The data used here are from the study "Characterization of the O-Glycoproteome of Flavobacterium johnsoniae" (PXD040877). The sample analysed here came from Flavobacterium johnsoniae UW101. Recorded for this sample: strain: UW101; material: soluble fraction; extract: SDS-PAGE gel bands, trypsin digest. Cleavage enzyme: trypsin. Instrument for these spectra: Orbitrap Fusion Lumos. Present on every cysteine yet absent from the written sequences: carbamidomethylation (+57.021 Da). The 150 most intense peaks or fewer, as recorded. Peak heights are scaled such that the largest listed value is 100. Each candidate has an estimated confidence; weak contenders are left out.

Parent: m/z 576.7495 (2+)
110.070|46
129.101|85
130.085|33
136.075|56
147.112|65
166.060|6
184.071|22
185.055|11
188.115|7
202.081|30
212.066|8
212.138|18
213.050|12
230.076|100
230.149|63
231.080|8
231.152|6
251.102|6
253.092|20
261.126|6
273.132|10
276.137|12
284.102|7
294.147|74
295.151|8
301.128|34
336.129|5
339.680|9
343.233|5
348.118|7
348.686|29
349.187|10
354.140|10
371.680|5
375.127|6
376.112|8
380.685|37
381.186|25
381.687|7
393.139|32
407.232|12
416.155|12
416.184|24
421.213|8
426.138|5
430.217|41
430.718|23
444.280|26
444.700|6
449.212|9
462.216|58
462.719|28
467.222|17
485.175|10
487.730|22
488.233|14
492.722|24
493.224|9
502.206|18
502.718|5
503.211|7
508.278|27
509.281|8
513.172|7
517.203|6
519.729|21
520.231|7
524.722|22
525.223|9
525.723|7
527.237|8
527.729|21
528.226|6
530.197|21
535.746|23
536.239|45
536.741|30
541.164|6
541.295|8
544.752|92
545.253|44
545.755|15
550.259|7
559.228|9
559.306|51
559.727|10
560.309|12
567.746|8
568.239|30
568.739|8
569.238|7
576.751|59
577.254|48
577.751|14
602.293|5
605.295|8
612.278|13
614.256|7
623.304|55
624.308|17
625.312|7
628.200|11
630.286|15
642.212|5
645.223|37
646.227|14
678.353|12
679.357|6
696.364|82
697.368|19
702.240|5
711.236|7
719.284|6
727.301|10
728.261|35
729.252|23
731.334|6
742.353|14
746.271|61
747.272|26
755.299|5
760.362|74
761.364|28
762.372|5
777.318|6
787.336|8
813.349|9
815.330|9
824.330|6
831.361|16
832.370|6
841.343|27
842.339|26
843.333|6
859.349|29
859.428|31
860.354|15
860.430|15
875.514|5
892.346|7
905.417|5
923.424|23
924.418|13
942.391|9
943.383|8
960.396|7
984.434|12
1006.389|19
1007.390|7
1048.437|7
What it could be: {"NDYHDTIM[+15.9949]K": "99%"}
Modified residues: oxidation on M8 | Mass error: -6.3 ppm | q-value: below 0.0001 | Source protein: beta-N-acetylhexosaminidase (Fjoh_4819, A5FAE4) | Order taken from the database: none
Fragment ions: 110.070 [imm(H)]; 129.101 [y1-H2O]; 130.085 [y1-NH3]; 136.075 [imm(Y)]; 147.112 [y1]; 202.081 [a2]; 212.066 [b2-H2O]; 213.050 [b2-NH3]; 230.076 [b2]; 230.149 [y2-CH4SO]; 231.080 [b2 13C]; 231.152 [y2-CH4SO 13C]; 253.092 [int. HD]; 261.126 [int. IM[+15.9949]]; 273.132 [int. YH-CO]; 276.137 [y2-H2O]; 294.147 [y2]; 295.151 [y2 13C]; 301.128 [int. YH]; 336.129 [int. HDT-H2O]; 343.233 [y3-CH4SO]; 348.686 [y6-CH4SO²⁺]; 349.187 [y6-CH4SO²⁺ 13C]; 354.140 [int. HDT]; 371.680 [y6-H2O²⁺]; 375.127 [b3-H2O]; 376.112 [b3-NH3]; 380.685 [y6²⁺]; 381.186 [y6²⁺ 13C]; 381.687 [y6²⁺ 13C2]; 393.139 [b3]; 407.232 [y3]; 416.155 [int. DYH]; 430.217 [y7-CH4SO²⁺]; 430.718 [y7-CH4SO²⁺ 13C]; 444.280 [y4-CH4SO]; 462.216 [y7²⁺]; 462.719 [y7²⁺ 13C]; 467.222 [int. HDTI]; 487.730 [y8-CH4SO²⁺]; 488.233 [y8-CH4SO²⁺ 13C]; 508.278 [y4]; 509.281 [y4 13C]; 513.172 [b4-NH3]; 517.203 [int. YHDT]; 519.729 [y8²⁺]; 520.231 [y8²⁺ 13C]; 530.197 [b4]; 544.752 [precursor-CH4SO²⁺]; 545.253 [precursor-CH4SO²⁺ 13C]; 545.755 [precursor-CH4SO²⁺ 13C2]; 559.306 [y5-CH4SO]; 560.309 [y5-CH4SO 13C]; 567.746 [precursor-H2O²⁺]; 568.239 [precursor-NH3²⁺]; 568.739 [precursor-NH3²⁺ 13C]; 569.238 [precursor-NH3²⁺ 13C2]; 576.751 [precursor²⁺]; 577.254 [precursor²⁺ 13C]; 577.751 [precursor²⁺ 13C2]; 605.295 [y5-H2O]; 623.304 [y5]; 624.308 [y5 13C]; 625.312 [y5 13C2]; 628.200 [b5-NH3]; 645.223 [b5]; 646.227 [b5 13C]; 696.364 [y6-CH4SO]; 697.368 [y6-CH4SO 13C]; 728.261 [b6-H2O]; 729.252 [b6-NH3]; 742.353 [y6-H2O]; 746.271 [b6]; 747.272 [b6 13C]; 760.362 [y6]; 761.364 [y6 13C]; 762.372 [y6 13C2]; 831.361 [a7]; 832.370 [a7 13C]; 841.343 [b7-H2O]; 842.339 [b7-H2O 13C]; 859.349 [b7]; 859.428 [y7-CH4SO]; 860.354 [b7 13C]; 860.430 [y7-CH4SO 13C]; 905.417 [y7-H2O]; 923.424 [y7]; 942.391 [b8-CH4SO]; 1006.389 [b8]; 1007.390 [b8 13C]